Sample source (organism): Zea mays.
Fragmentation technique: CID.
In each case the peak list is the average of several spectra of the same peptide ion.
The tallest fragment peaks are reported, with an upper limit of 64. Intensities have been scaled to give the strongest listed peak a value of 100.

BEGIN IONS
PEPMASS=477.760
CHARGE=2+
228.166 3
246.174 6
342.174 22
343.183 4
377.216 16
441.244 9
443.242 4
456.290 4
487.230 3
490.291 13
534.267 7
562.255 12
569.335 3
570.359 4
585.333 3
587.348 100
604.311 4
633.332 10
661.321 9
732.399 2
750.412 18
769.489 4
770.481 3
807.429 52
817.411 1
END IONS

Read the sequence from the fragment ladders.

Precursor m/z 477.760, charge 2+, neutral mass 953.505 Da.

Reading the y ions from the C-terminus, with water plus a proton (19.018) as the start:
y2 246.174: +227.156 = a gap that could be A + R, or K + V
y3 377.216: +131.042 = M
y4 490.291: +113.075 = L/I
y5 587.348: +97.057 = P
y6 750.412: +163.064 = Y
y7 807.429: +57.017 = G
Remainder from the last y ion to MH+: 147.08 = F

Sequence with mass gaps: FGYPLM<227.156>. Leu and Ile weigh the same, so both are written L.

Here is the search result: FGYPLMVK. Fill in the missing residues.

227.156 = VK (calculated 227.163)
Total: 953.504 Da calculated, 953.505 Da from the precursor.

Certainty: 99%
Matched peaks: y2+ at 246.174, y3+ at 377.216, y4+ at 490.291, y5+ at 587.348, y6+ at 750.412, y7+ at 807.429, y2-H2O+ at 228.166, int. PLM at 342.174, int. PLMV at 441.244, int. PLM 13C at 343.183